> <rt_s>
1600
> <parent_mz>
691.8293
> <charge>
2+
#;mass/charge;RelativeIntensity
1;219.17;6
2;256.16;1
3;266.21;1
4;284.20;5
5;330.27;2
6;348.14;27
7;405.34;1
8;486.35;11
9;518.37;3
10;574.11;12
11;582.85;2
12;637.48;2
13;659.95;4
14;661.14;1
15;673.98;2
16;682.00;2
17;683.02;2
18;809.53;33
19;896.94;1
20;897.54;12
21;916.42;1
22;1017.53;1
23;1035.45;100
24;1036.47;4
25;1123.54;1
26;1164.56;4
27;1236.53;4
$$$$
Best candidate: M(+15.99)AEPEPPEPELK
Probability correct: 0.99
Modified residues: oxidation on M1; Calculated monoisotopic mass: 1381.6435 Da; Error: +0.4 ppm; Matched intensity: 90%; Bond coverage: 6 of 11; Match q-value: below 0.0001; Order taken from the database: M1-A2, P4-E5, P6-E8, P9-E10
Fragment matches:
b2: 219.17
b3: 348.14
y4: 486.35
y9++: 518.37
b5: 574.11
y10++: 582.85
y7: 809.53
b8: 897.54
y9-H2O: 1017.53
y9: 1035.45
y9 isotope: 1036.47
b10: 1123.54
y10: 1164.56
b11: 1236.53

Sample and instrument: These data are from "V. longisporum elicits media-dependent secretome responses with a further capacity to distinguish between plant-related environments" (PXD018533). Sample: Verticillium longisporum. Sample conditions: strain: Vl43; material: culture supernatant (exoproteome); medium: simulated xylem medium; time: 4 days in test medium after 4 days pre-culture. The protein sample was treated with trypsin for digestion. Spectra were acquired by CID fragmentation; the instrument was LTQ Orbitrap Velos. Fragments were measured at unit resolution, so match them within 0.5 m/z.